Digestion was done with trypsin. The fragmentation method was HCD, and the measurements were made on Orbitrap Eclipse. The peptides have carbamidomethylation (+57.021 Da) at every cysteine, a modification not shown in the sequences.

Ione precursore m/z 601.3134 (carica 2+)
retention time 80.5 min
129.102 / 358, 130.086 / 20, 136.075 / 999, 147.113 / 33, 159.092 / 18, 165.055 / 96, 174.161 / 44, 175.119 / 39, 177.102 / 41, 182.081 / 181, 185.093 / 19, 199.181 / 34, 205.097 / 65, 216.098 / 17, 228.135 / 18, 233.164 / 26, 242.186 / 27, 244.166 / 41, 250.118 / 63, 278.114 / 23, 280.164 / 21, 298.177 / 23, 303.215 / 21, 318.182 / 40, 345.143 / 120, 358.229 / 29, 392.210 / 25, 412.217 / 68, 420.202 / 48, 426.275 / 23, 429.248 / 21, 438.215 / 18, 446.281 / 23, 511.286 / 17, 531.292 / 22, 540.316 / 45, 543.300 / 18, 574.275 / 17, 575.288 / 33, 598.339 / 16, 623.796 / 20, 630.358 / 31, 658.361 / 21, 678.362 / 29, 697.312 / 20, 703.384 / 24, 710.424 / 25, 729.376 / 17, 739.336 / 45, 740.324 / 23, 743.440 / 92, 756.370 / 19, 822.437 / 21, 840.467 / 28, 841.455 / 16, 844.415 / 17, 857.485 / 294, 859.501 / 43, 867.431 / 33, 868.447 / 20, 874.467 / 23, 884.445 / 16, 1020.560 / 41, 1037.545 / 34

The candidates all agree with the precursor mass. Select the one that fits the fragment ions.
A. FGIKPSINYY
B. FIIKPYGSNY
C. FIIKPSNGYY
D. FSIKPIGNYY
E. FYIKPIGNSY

A - FGIKPSINYY.

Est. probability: 0.99
Ion assignments: 136.075 = Imm-Y | 177.102 = a2 | 182.081 = y1 | 185.093 = internal-PS | 205.097 = b2 | 228.135 = internal-IN | 242.186 = internal-IK | 250.118 = internal-NY-CO | 278.114 = internal-NY | 280.164 = internal-PSI-H2O | 298.177 = internal-PSI | 318.182 = b3 | 345.143 = y2 | 412.217 = internal-PSIN | 429.248 = b8²⁺ | 446.281 = b4 | 630.358 = b6 | 739.336 = y6-NH3 | 743.440 = b7 | 756.370 = y6 | 840.467 = b8-NH3 | 857.485 = b8 | 867.431 = y7-NH3 | 884.445 = y7 | 1020.560 = b9 | 1037.545 = y9-NH3